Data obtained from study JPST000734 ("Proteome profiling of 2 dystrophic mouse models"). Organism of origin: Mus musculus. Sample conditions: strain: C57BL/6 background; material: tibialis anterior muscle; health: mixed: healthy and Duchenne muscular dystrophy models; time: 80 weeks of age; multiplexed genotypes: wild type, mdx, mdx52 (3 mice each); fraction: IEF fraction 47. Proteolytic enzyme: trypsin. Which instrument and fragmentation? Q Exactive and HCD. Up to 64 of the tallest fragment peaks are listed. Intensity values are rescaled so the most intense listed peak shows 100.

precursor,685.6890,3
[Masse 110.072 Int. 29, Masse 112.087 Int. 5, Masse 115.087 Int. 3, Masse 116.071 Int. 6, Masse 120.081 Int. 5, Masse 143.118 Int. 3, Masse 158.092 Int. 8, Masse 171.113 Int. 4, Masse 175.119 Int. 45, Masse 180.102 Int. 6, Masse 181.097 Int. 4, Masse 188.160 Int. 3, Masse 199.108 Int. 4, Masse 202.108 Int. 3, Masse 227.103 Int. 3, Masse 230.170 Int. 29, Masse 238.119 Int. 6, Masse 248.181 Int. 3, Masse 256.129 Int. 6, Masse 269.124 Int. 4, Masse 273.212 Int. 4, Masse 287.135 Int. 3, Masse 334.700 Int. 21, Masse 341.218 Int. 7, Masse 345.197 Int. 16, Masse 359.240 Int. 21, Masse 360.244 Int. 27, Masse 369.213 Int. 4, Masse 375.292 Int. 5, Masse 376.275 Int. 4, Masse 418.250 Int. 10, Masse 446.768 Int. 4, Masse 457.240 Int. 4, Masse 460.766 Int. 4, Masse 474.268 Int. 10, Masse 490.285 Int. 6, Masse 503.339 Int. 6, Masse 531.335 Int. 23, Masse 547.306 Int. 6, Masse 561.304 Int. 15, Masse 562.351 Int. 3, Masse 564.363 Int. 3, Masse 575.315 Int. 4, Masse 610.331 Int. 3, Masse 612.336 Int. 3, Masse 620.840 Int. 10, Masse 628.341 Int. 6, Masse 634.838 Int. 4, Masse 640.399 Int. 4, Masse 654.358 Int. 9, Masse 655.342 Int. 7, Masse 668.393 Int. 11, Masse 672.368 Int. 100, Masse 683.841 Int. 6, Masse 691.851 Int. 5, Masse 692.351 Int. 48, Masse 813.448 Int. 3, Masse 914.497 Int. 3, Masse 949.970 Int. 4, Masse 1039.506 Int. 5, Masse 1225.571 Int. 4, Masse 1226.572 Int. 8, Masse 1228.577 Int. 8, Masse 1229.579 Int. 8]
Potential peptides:
1) (tmt)-DK(tmt)W(diox)SNFDPTGLER 90%
Elemental formula: C85[13C]8H141N21[15N]2O29
Precursor error: -1.1 ppm
Matched intensity: 55%
Cleavages seen: 8 of 12
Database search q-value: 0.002
From protein: ATPase family AAA domain-containing protein 3A (Atad3a, Q925I1)
Species: Mus musculus
Neutral mass: 2054.045 Da
Order not shown by the fragments: K2-W3, S4-N5, G10-E12
Peak labels: 175.119 [y(1)], 474.268 [y(4)], 575.315 [y(5)], 672.368 [y(6)], 345.197 [b(1)], 460.766 [b(3)++], 561.304 [b(5)++], 634.838 [b(6)++], 692.351 [b(7)++], 158.092 [y(1)-NH3], 287.135 [y(2)-NH3], 457.240 [y(4)-NH3], 654.358 [y(6)-H2O], 655.342 [y(6)-NH3], 683.841 [b(7)-NH3++], 143.118 [int. GL-CO], 171.113 [int. GL], 181.097 [int. PT-H2O], 199.108 [int. PT], 238.119 [int. PTG-H2O], 256.129 [int. PTG], 369.213 [int. PTGL], 112.087 [imm(R-NH3)], 120.081 [imm(F)], 230.170 [tag ion]